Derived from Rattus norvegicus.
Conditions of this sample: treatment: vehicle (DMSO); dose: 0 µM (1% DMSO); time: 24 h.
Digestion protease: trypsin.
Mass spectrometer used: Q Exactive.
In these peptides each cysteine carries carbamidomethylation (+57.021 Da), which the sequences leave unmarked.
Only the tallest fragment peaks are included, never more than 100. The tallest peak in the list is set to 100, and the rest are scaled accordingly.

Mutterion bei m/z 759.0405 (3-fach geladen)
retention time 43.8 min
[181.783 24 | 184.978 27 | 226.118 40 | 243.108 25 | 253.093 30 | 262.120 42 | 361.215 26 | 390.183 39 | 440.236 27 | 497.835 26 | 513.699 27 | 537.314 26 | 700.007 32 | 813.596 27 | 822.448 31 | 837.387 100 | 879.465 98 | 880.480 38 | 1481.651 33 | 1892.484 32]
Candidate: FNQVLHDIGENEGGIDKFSR
How sure: highly likely, 90%
Elemental formula: C99H151N29O33
Precursor mass error: -1.4 ppm
Cleavages seen: 6 of 19
Species: Rattus norvegicus
Measured neutral mass: 2274.100 Da
Order taken from the database: F1-N2, V4-L5, H6-E12, G14-D16, K17-R20
Assigned peaks:
537.314,y4
822.448,y7
879.465,y8
440.236,y8^2
837.387,y15^2
262.120,b2
390.183,b3
243.108,internal NQ
253.093,internal HD